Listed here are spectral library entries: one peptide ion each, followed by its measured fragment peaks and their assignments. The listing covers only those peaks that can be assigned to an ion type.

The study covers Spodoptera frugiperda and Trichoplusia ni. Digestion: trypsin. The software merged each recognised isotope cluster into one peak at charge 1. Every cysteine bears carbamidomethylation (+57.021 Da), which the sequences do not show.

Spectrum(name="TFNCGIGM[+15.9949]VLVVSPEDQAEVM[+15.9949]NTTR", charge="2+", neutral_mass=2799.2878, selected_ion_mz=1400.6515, ions={1429.654: (999, "y13-CH4SO"), 1493.652: (814, "y13"), 1528.724: (675, "y14-CH4SO"), 1342.623: (604, "y12-CH4SO"), 1406.621: (467, "y12"), 1592.719: (417, "y14"), 1627.793: (379, "y15-CH4SO"), 1740.875: (308, "y16-CH4SO"), 1001.500: (274, "y9-CH4SO"), 1691.784: (255, "y15"), 1065.499: (208, "y9"), 275.081: (157, "NC internal"), 638.291: (143, "y5"), 175.119: (141, "y1"), 673.363: (139, "y6-CH4SO"), 737.361: (120, "y6"), 732.309: (107, "b7-H2O"), 332.103: (99, "NCG internal"), 304.132: (98, "GM[+15.9949]V internal"), 665.307: (96, "a6"), 491.259: (96, "y4"), 1804.880: (94, "y16"), 1839.933: (94, "y17-CH4SO"), 996.429: (90, "b9"), 979.408: (87, "b9-NH3"), 1116.533: (84, "y10-CH4SO"), 445.185: (82, "NCGI internal"), 897.357: (80, "b8"), 574.296: (76, "y5-CH4SO"), 802.411: (76, "y7-CH4SO"), 249.123: (75, "b2"), 1045.508: (75, "b10-CH4SO"), 693.304: (74, "b6"), 580.216: (74, "b5"), 417.215: (73, "IGM[+15.9949]V internal"), 1091.501: (72, "b10-H2O"), 1180.534: (72, "y10"), 937.438: (71, "y8"), 276.166: (68, "y2"), 675.290: (68, "b6-H2O"), 377.214: (67, "y3"), 205.064: (67, "GM[+15.9949] internal"), 363.166: (62, "b3"), 978.421: (61, "b9-H2O"), 221.128: (61, "a2"), 331.142: (60, "CGI internal"), 932.435: (60, "b9-CH4SO"), 562.205: (59, "b5-H2O"), 676.277: (59, "b6-NH3"), 523.196: (57, "b4")})
Assignment confidence: high

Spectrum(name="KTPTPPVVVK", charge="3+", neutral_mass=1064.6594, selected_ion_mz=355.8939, ions={129.102: (999, "y1-H2O"), 147.113: (966, "y1"), 296.197: (723, "PVV internal"), 541.371: (709, "y5"), 130.086: (595, "y1-NH3"), 410.238: (443, "b4-H2O"), 246.181: (373, "y2"), 638.424: (350, "y6"), 345.249: (335, "y3"), 428.251: (317, "b4"), 444.318: (167, "y4"), 173.129: (161, "y3 2+"), 393.252: (154, "PPVV internal"), 395.265: (147, "PVVV internal"), 294.181: (129, "PPV internal"), 230.150: (125, "b2")})
Assignment confidence: high

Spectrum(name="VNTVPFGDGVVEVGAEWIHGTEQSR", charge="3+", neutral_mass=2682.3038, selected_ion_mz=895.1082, ions={297.156: (999, "b3-H2O"), 315.166: (665, "b3"), 1370.642: (558, "y12"), 214.118: (492, "b2"), 814.379: (483, "y7"), 2270.081: (418, "y21"), 677.320: (347, "y6"), 1598.753: (316, "y14"), 1697.821: (298, "y15"), 1469.712: (285, "y13"), 417.176: (276, "PFGD internal"), 396.226: (254, "b4-H2O"), 573.267: (195, "PFGDGV internal"), 1113.543: (192, "y9"), 217.133: (186, "PF-CO internal"), 120.081: (145, "immonium F"), 927.461: (138, "y8"), 198.087: (112, "NT-H2O internal"), 1242.587: (107, "y10"), 1313.626: (105, "y11"), 302.150: (95, "PFG internal"), 2025.959: (92, "y19"), 245.128: (90, "PF internal"), 474.197: (77, "PFGDG internal"), 390.209: (71, "y3"), 216.098: (68, "NT internal"), 2173.031: (59, "y20"), 197.092: (58, "b2-NH3"), 175.119: (51, "y1"), 2253.072: (48, "y21-NH3")})
Assignment confidence: high